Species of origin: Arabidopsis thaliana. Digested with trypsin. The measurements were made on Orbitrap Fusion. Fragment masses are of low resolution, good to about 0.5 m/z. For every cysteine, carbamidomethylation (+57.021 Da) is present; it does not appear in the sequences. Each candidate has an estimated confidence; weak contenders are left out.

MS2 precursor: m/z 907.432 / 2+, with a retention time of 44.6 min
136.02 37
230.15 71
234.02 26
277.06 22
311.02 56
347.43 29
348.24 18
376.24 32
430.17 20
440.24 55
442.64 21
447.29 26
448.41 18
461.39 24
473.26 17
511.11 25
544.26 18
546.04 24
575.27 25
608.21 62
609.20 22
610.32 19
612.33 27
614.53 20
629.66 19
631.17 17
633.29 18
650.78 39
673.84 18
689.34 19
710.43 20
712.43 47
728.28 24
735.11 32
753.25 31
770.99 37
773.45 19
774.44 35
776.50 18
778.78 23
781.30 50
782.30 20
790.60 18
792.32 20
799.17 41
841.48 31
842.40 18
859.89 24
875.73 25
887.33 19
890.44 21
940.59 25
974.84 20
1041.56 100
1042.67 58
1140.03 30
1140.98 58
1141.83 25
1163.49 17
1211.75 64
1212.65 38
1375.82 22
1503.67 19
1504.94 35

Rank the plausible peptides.
YM(ox)EYAVTVETYTLSK, secure, 99%

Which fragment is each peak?
y2+: 234.02
y3+: 347.43
y6+: 712.43
y7+: 841.48
y8+: 940.59
y9+: 1041.56
y10+: 1140.98
y11+: 1211.75
y13+: 1503.67
b2+: 311.02
b3+: 440.24
b6+: 773.45
a4+: 575.27
y7+ isotope: 842.40
y9+ isotope: 1042.67
y10+ isotope: 1141.83
y11+ isotope: 1212.65

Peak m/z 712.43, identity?
Ion: y6+. m/z: 712.43. Corresponds to the last 6 residues (TYTLSK), charge 1+.